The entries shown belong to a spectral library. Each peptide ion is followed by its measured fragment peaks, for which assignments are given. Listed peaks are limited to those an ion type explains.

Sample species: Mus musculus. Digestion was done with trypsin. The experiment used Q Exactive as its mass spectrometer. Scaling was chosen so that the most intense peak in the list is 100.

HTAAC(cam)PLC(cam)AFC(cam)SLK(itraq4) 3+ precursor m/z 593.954
(110.071,26) = Imm-H, (120.081,66) = Imm-F, (133.043,22) = Imm-C(cam), (145.108,50) = intact tag, (239.114,11) = b2,
(271.113,7) = b5++, (291.214,100) = y1, (319.639,8) = b6++, (381.188,12) = b4, (404.299,22) = y2,
(491.331,36) = y3, (513.224,8) = a5, (523.208,8) = b5-H2O, (541.219,63) = b5, (651.362,34) = y4,
(723.359,6) = a7, (751.352,12) = b7, (798.430,17) = y5, (869.468,13) = y6, (982.420,6) = b9,
(1029.496,13) = y7
Estimated probability: 99%

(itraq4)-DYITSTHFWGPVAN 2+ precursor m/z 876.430
(110.071,100) = Imm-H, (120.081,20) = Imm-F, (127.087,16) = int(GP-CO), (133.061,18) = y1, (136.076,8) = Imm-Y,
(145.108,41) = intact tag, (155.081,35) = int(GP), (159.091,18) = Imm-W, (169.134,61) = int(PV-CO), (187.071,11) = y2-NH3,
(197.128,26) = int(PV), (204.098,17) = y2, (244.108,5) = int(WG), (254.150,29) = int(GPV), (257.139,8) = int(HF-CO),
(260.136,63) = b1, (268.165,14) = int(PVA), (285.134,13) = int(HF), (325.187,18) = int(GPVA), (326.145,7) = int(STH),
(341.160,9) = int(WGP), (383.192,8) = y4-NH3, (386.182,7) = int(THF), (391.176,12) = int(FWG), (395.205,24) = a2,
(400.218,16) = y4, (423.199,84) = b2, (427.193,7) = int(TSTH), (457.240,9) = y5, (472.733,28) = b7-H2O++,
(481.739,42) = b7++, (488.230,6) = int(FWGP), (508.289,30) = a3, (528.234,6) = int(HFWG), (536.284,77) = b3,
(546.267,8) = b8-H2O++, (555.273,19) = b8++, (619.321,40) = b4-H2O, (637.330,40) = b4, (667.818,5) = b10-H2O++,
(676.823,39) = b10++, (706.352,30) = b5-H2O, (724.365,21) = b5, (725.351,15) = b11++, (797.418,6) = a6,
(807.401,76) = b6-H2O, (825.411,24) = b6, (934.475,17) = a7, (944.459,16) = b7-H2O, (962.469,18) = b7,
(1081.540,6) = a8, (1109.542,8) = b8
Estimated probability: 99%

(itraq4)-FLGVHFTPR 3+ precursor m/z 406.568
(110.071,100) = Imm-H, (112.087,2) = Imm-R-NH3, (120.081,22) = Imm-F, (145.109,19) = intact tag, (157.108,1) = y1-H2O,
(158.092,8) = y1-NH3, (171.113,2) = int(LG), (175.119,30) = y1, (221.129,3) = int(FT-CO), (237.135,1) = int(VH),
(249.123,2) = int(FT), (254.161,1) = y2-H2O, (255.145,29) = y2-NH3, (257.140,6) = int(HF-CO), (264.183,8) = a1,
(272.172,17) = y2, (285.135,7) = int(HF), (292.178,19) = b1, (294.156,3) = int(GVH), (320.172,1) = y5-H2O++,
(329.176,7) = y5++, (349.709,3) = b5++, (355.209,2) = y3-H2O, (356.192,3) = y3-NH3, (373.219,13) = y3,
(377.267,2) = a2, (386.182,2) = int(HFT), (441.224,1) = int(GVHF), (462.284,58) = b3, (502.278,12) = y4-H2O,
(520.288,40) = y4, (533.357,16) = a4, (561.352,16) = b4, (657.347,7) = y5, (813.436,4) = y7
Estimated probability: 99%